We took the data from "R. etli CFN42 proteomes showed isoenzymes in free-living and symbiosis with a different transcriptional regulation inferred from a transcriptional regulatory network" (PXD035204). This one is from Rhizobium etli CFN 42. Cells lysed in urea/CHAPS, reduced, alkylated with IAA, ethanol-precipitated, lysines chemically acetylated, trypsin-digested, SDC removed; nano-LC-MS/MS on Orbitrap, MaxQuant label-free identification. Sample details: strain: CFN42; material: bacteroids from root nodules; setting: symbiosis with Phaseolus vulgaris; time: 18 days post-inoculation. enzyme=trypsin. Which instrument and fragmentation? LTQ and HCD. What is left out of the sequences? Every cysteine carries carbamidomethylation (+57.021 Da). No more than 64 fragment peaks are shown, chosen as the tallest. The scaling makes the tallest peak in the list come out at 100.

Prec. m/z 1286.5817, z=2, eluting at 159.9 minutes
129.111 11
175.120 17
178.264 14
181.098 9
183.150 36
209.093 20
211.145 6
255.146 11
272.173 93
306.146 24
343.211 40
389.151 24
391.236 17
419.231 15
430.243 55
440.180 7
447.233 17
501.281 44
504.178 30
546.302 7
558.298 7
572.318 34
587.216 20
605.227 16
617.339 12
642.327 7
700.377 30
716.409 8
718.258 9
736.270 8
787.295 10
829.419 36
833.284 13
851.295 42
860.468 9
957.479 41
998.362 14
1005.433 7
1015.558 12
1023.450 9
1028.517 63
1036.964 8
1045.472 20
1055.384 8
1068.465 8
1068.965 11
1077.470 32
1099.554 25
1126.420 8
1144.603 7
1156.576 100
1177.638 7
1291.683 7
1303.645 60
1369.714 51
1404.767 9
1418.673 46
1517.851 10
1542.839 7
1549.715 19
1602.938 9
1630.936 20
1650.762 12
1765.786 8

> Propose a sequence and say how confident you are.
1) (-17.03)-QPPLPSGM(+15.99)DTMDFGAAQEQAASAPR (almost certain)

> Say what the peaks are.
1156.576 -> y12 | 272.173 -> y2 | 1028.517 -> y10 | 1303.645 -> y13 | 430.243 -> y4 | 1418.673 -> y14 | 501.281 -> y5 | 957.479 -> y9 | 343.211 -> y3 | 183.150 -> int PL-CO | 829.419 -> y8 | 572.318 -> y6 | 1077.470 -> y21++ | 700.377 -> y7 | 504.178 -> int PSGM(+15.99)D | 1099.554 -> y11 | 306.146 -> b3 | 389.151 -> int PSGM(+15.99) | 1045.472 -> y21-CH4SO++ | 209.093 -> b2 | 1549.715 -> y15 | 391.236 -> a4 | 175.120 -> y1 | 605.227 -> int PSGM(+15.99)DT | 419.231 -> b4 | 1650.762 -> y16 | 1068.965 -> y21-NH3++ | 255.146 -> y2-NH3 | 1023.450 -> b10 | 181.098 -> a2 | 1765.786 -> y17 | 1068.465 -> y21-H2O++ | 642.327 -> b7-H2O | 1005.433 -> b10-H2O | 211.145 -> int PL

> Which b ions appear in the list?
b2, b3, b4 and b10.

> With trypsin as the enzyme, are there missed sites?
None.

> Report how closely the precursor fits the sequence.
The mass error is +4.6 ppm, as the calculated m/z is 1286.5758.